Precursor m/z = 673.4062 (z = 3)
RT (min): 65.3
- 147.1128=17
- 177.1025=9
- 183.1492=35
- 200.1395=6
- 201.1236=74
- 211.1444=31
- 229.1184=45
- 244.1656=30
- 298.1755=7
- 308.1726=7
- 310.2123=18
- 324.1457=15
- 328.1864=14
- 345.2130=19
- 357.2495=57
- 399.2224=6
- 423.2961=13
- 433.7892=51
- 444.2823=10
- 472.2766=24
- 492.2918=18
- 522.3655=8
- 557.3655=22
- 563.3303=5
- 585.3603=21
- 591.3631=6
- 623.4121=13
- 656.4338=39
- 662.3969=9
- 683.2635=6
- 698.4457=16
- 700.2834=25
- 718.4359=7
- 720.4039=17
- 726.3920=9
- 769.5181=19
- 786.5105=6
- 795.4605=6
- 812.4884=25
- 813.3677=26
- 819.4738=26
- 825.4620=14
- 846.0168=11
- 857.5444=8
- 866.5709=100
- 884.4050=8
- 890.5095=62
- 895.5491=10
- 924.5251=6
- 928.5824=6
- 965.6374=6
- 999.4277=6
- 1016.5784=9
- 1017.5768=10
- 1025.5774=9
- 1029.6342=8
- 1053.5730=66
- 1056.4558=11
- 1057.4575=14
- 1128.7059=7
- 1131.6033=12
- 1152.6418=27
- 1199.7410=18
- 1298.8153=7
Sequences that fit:
#1 DLVAIAHVAYVPLVIVTPK	firm
Modified residues: none; Monoisotopic mass: 2017.1976 Da; Error: -0.4 ppm; Share of listed intensity explained: 68%; Bond coverage: 16 of 18; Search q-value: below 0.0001; Species: Cupriavidus necator
Identified fragments: 147.1128 y1+ | 183.1492 int. PL-CO | 201.1236 a2+ | 211.1444 int. PL | 229.1184 b2+ | 244.1656 y2+ | 298.1755 int. VTP | 308.1726 int. AHV | 310.2123 int. VPL | 328.1864 b3+ | 345.2130 y3+ | 399.2224 b4+ | 423.2961 int. PLVI | 433.7892 y8++ | 444.2823 y4+ | 522.3655 int. PLVIV | 557.3655 y5+ | 591.3631 y11-H2O++ | 623.4121 int. PLVIVT | 656.4338 y6+ | 718.4359 y13++ | 720.4039 b7+ | 769.5181 y7+ | 819.4738 b8+ | 846.0168 y16++ | 866.5709 y8+ | 890.5095 b9+ | 895.5491 y17++ | 965.6374 y9+ | 1025.5774 a10+ | 1053.5730 b10+ | 1128.7059 y10+ | 1152.6418 b11+ | 1199.7410 y11+ | 1298.8153 y12+

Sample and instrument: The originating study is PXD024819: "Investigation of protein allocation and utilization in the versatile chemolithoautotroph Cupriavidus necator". The sample under study is from Cupriavidus necator H16. Sample details: strain: H16 (DSM 428); genome: GCA_000009285.2; material: whole cells; setting: chemostat steady state; medium: minimal medium, ammonium limitation (fructose carbon source); dilution rate: 0.20 per hour. Enzyme: trypsin. Spectra were acquired by HCD fragmentation; the instrument was Q Exactive HF.